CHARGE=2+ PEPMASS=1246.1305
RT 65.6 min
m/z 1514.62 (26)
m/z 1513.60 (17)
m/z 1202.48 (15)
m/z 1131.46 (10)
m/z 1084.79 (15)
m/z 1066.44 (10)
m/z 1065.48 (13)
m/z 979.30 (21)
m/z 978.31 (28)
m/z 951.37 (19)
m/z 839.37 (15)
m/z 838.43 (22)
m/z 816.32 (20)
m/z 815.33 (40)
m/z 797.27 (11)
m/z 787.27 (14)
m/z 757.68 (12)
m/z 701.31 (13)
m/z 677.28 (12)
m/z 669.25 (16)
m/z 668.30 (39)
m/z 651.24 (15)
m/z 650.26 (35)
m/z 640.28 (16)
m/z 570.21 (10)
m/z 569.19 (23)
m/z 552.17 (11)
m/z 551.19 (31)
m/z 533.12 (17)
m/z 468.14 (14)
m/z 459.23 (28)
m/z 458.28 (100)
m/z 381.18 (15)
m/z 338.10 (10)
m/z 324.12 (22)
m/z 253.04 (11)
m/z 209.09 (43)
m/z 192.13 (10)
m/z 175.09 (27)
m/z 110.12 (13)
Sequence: AHDGSTVFYPLTHNLHQDGILR 0.99
Theoretical neutral mass: 2490.2404 Da | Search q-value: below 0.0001 | Neutral mass: 2490.246 Da
Fragment annotation:
175.09 y1
458.28 y4
701.31 y6
838.43 y7
951.37 y8
1065.48 y9
1202.48 y10
757.68 y13^2
1084.79 y19^2
209.09 b2
324.12 b3
381.18 b4
468.14 b5
569.19 b6
668.30 b7
815.33 b8
978.31 b9
551.19 b6-H2O
650.26 b7-H2O
797.27 b8-H2O
640.28 a7
787.27 a8
110.12 H immonium
459.23 y4 M+1
552.17 b6-H2O M+1
570.21 b6 M+1
651.24 b7-H2O M+1
669.25 b7 M+1
816.32 b8 M+1
839.37 y7 M+1
979.30 b9 M+1
1066.44 y9 M+1

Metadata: The sample is from Salmonella phage SPN3US. Recorded for this sample: material: cells; medium: M9CA medium with glucose. Digestion protease: trypsin. Run on Orbitrap Fusion Lumos. MS2 resolution: low (0.5 m/z tolerance).